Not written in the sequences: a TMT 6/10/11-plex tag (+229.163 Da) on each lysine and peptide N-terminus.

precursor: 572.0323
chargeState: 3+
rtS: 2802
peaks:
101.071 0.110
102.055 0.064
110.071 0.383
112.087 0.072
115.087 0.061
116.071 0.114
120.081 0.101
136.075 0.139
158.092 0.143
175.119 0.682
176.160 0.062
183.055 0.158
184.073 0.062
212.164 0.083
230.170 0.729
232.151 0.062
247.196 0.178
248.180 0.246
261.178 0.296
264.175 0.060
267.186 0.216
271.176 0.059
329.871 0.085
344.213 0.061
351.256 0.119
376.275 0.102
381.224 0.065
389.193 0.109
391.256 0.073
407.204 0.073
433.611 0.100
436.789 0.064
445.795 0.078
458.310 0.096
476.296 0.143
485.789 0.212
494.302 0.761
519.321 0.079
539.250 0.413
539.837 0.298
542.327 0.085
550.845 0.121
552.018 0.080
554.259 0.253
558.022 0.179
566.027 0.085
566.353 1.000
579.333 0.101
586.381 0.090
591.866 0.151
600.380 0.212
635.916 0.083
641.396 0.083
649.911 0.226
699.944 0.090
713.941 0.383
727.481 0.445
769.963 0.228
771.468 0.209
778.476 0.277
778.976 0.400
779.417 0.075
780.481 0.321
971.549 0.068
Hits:
#1 KREDLVVQIR - secure
Modifications: only the fixed ones
Formula: C70[13C]8H138N20[15N]2O20
Bond coverage: 8 of 9
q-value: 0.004
Protein's organism: Plasmodium falciparum
Precursor neutral mass: 1713.075 Da
Order not fixed by the main ion series: K1-R2
Matched peaks: p-NH3³⁺ (566.353), b4²⁺ (494.302), intact tag (230.170), y1 (175.119), y6 (727.481), b8²⁺ (713.941), b7²⁺ (649.911), b4-NH3²⁺ (485.789), b6²⁺ (600.380), b6-NH3²⁺ (591.866), y1-NH3 (158.092), b5²⁺ (550.845), immonium Q (101.071), b5-NH3²⁺ (542.327), p-H2O³⁺ (566.027), b7-NH3²⁺ (641.396), immonium R-NH3 (112.087), y8 (971.549), immonium E (102.055), b3²⁺ (436.789), y2-NH3 (271.176)

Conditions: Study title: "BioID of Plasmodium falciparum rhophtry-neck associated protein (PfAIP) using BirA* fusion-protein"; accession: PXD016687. Sample organism: Plasmodium falciparum. The sample: material: schizont-infected erythrocytes; genotype: PfAIP-2xFKBP-GFP with mCherry-FRB-BirA* ligase; extract: streptavidin enrichment of biotinylated proteins; method: TMT labelling, nanoLC-MS/MS Q Exactive Plus, positive DDA; mixed samples: rapalog-treated and untreated. Cleavage enzyme: trypsin.